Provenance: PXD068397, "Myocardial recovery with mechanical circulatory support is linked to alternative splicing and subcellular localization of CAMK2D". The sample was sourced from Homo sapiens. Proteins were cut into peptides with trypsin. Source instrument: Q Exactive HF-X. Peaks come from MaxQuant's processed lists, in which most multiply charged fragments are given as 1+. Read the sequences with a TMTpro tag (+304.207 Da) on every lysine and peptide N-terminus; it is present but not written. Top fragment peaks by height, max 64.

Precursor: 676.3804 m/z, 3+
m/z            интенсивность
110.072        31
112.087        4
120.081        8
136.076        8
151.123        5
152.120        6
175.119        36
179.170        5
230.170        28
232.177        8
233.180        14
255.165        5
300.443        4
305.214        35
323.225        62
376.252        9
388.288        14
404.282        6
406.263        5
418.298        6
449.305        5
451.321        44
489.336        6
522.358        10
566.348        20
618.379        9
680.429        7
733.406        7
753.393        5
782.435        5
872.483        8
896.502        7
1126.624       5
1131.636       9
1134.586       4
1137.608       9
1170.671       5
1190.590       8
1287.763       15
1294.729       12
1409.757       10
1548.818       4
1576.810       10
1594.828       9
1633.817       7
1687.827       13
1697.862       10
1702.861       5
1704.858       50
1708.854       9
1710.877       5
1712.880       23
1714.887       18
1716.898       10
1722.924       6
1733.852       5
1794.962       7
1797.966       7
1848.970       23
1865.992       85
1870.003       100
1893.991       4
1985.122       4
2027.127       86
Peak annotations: 451.321 = y1 +K, 522.358 = y2 +A, 680.429 = y4 +SA, 896.502 = y6 +SE, 1294.729 = y9 +RLE, 1409.757 = y10 +D, 376.252 = b1 +A, 489.336 = b2 +L, 618.379 = b3 +E, 733.406 = b4 +D, 1131.636 = b7 +RLE, 753.393 = b11 2+, 1576.810 = b12 +A, 872.483 = b5-NH3, 1548.818 = a12, 2027.127 = prec, 112.087 = imm(R-NH3), 305.214 = cleaved tag
Top hit: ALEDRLESESAAK [99%]
Modifications: only the fixed ones
Theoretical neutral mass: 2026.1192 Da
Precursor error: +0.1 ppm
Explained intensity: 28%
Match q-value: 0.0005
Protein: Golgin subfamily A member 4 (GOLGA4, Q13439)
Position in protein: 1624-1636